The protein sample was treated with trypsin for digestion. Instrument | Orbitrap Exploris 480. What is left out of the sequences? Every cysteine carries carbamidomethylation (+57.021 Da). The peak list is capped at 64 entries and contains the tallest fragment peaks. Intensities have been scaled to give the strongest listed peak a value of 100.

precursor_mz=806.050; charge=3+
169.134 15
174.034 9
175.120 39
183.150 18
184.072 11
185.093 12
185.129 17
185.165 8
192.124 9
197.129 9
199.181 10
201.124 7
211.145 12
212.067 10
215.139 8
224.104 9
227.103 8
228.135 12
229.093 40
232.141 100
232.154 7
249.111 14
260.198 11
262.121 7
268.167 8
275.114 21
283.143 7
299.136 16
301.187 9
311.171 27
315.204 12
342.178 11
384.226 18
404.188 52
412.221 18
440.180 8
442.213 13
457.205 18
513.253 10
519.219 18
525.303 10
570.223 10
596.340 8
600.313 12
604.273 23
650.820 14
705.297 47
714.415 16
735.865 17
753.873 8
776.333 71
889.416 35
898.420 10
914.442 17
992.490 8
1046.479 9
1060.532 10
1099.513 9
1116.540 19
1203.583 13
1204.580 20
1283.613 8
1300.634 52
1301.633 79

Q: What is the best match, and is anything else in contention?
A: NNLDFPVNMAPSGGLIAWDGN[Deamidated]GR (confidence 0.98)

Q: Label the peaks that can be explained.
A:
169.13  internal-PV-CO
175.12  y(1)
185.09  internal-PS
185.13  internal-IA
197.13  internal-PV
212.07  b(2)-NH3
228.14  internal-NL
229.09  b(2)
232.14  y(2)
299.14  internal-PSGG
311.17  internal-PVN
342.18  b(3)
404.19  y(4)
412.22  internal-PSGGL
440.18  b(4)-NH3
442.21  internal-PVNM
457.21  b(4)
513.25  internal-PVNMA
519.22  y(5)
525.30  internal-PSGGLI
604.27  b(5)
650.82  y(13)++
705.30  y(6)
776.33  y(7)
889.42  y(8)
898.42  y(18)-NH3++
914.44  b(8)
1099.51  y(11)-NH3
1116.54  y(11)
1203.58  y(12)
1283.61  y(13)-NH3
1300.63  y(13)
1301.63  y(13) iso1

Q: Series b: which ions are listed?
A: b2, b3, b4, b5 and b8.

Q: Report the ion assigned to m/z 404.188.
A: m/z 404.188 corresponds to y(4), i.e. the last 4 residues (GNGR), charge 1+.

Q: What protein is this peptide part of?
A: Ferroxidase-like protein (FOX1, Q8LL91), residues 184 to 206.